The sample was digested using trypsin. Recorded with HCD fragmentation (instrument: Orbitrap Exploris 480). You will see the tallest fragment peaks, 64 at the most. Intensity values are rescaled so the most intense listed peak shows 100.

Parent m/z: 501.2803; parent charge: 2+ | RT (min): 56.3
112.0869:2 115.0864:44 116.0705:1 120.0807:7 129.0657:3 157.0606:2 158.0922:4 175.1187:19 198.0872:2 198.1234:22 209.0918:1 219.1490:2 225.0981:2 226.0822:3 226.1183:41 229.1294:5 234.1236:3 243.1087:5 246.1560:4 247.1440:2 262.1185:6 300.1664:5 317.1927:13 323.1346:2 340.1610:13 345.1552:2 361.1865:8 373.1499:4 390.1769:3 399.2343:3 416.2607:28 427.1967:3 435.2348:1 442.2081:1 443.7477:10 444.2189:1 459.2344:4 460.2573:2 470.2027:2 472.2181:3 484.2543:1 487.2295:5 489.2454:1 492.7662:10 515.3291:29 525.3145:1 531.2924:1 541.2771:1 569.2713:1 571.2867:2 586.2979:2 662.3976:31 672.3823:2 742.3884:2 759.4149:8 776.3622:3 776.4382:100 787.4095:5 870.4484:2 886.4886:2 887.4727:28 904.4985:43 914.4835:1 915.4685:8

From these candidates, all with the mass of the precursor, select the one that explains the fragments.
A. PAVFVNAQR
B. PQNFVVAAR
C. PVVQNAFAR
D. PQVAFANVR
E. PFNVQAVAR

PQNFVVAAR (B). Ion matches (b and y): 2 for A, 12 for B, 3 for C, 4 for D and 5 for E.

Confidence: 99%
Marked peaks: imm R-NH3 112.0869; imm F 120.0807; y1-NH3 158.0922; y1 175.1187; a2 198.1234; b2-NH3 209.0918; int(FV-CO) 219.1490; b2 226.1183; y2-NH3 229.1294; int(NF-CO) 234.1236; int(QN) 243.1087; y2 246.1560; int(FV) 247.1440; int(NF) 262.1185; y3-NH3 300.1664; y3 317.1927; b3-NH3 323.1346; b3 340.1610; int(NFV) 361.1865; int(QNF) 390.1769; y4-NH3 399.2343; y4 416.2607; a4 459.2344; int(NFVV) 460.2573; b4-NH3 470.2027; b4 487.2295; int(QNFV) 489.2454; p-NH3(2+) 492.7662; y5 515.3291; b5-NH3 569.2713; b5 586.2979; y6 662.3976; y7-NH3 759.4149; y7 776.4382; y8-NH3 887.4727; y8 904.4985